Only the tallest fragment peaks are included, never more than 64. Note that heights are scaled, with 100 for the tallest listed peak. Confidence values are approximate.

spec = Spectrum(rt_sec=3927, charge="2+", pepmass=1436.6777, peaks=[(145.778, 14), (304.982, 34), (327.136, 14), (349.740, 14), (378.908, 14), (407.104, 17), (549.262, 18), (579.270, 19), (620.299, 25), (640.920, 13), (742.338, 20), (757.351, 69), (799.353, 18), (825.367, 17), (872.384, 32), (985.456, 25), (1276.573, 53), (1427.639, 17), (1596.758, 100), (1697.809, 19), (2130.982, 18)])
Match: KYESAYGTQFTPC[+57.0215]QLLLDHANNSSK
Estimated confidence: 0.90
PTMs: carbamidomethylation on C13; Formula: C125H190N34O42S; Calculated mass: 2871.3498 Da; Mass error: -3.1 ppm; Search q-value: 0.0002; Protein: Trifunctional enzyme subunit alpha, mitochondrial (Hadha, Q8BMS1); Organism: Mus musculus; Neutral mass: 2871.341 Da; Order not fixed by the main ion series: K1-A5, T8-F10, P12-L16, N21-K25
Assignments: y5 549.262; b5 579.270; y6 620.299; b6 742.338; y7 757.351; b7 799.353; y8 872.384; y9 985.456; b11 1276.573; parent-H2O²⁺ 1427.639; y14 1596.758; y15 1697.809; y19 2130.982

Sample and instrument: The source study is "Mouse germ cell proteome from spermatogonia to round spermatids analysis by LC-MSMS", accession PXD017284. The sample material stems from Mus musculus. Experimental condition: material: male germ cells; fraction: fraction 4. Protease for the digest: trypsin. How were the spectra acquired? On Q Exactive HF, using HCD.